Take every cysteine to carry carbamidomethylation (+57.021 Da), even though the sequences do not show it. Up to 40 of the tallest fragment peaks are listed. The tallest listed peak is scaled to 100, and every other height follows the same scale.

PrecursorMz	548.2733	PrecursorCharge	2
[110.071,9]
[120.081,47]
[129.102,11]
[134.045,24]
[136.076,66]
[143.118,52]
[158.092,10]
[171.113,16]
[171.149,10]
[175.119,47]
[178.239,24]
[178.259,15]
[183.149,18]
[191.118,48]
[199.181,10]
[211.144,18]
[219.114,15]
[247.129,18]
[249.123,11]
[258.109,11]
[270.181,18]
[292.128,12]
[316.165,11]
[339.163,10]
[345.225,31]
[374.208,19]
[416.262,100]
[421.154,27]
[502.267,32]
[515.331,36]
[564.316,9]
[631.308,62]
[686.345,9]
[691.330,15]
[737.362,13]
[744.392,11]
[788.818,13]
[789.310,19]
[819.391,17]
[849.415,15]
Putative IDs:
- AFPLYQELD: very strong
Modifications: none; Formula: C52H74N10O16; Calculated monoisotopic mass: 1094.5284 Da; Matched intensity: 38%; Species: Moorella thermoacetica; Precursor neutral mass: 1094.532 Da; Order not shown by the fragments: A1-F2, L4-E7
Fragment annotation:
y1 +D	134.05
y2 +L	247.13
b2 +AF	219.11
b3 +P	316.17
b7	849.42
a2	191.12
int. PLY	374.21
int. PLYQ	502.27
int. PLYQE	631.31
int. PLYQEL	744.39
immonium F	120.08
immonium Y	136.08

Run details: Biological source: Moorella thermoacetica ATCC 39073. Recorded for this sample: strain: ATCC 39073. Protease used: trypsin. Run on Orbitrap Fusion Lumos, fragmented with HCD.